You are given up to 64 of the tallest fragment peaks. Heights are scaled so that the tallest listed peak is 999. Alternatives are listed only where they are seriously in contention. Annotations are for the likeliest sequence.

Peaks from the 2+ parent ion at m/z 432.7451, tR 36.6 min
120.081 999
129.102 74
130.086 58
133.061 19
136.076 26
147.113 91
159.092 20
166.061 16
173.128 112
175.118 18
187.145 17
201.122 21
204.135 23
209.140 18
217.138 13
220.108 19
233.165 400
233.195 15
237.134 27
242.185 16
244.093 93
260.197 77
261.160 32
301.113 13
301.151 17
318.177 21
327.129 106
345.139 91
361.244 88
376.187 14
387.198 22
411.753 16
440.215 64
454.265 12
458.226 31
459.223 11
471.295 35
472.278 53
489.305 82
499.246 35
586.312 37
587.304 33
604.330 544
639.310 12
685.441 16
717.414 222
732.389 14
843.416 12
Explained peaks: y1 +K (147.11), y2 +L (260.20), y3 +T (361.24), y4 +Q (489.31), y5 +D (604.33), y6 +I (717.41), b2 +FI (261.16), b3 +D (376.19), y1-H2O (129.10), y1-NH3 (130.09), y2-H2O (242.19), y4-H2O (471.30), y4-NH3 (472.28), y5-NH3 (587.30), a2 (233.17), internal DQ (244.09), internal DQT-H2O (327.13), internal DQT (345.14), internal IDQT (458.23), immonium F (120.08)
Call: FIDQTLK [confident]
Modified residues: none | Molecular formula: C40H65N9O12 | Precursor error: +0.4 ppm | Intensity explained: 82% | Backbone bonds with an ion: 6 of 6 | Neutral mass: 863.476 Da | Termini: one end was not made by the enzyme | Residues the ladder does not order: none

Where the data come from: The sample is from Homo sapiens. Digestion of the proteins employed trypsin. Tandem mass spectra were obtained on LTQ Orbitrap Elite by means of HCD fragmentation.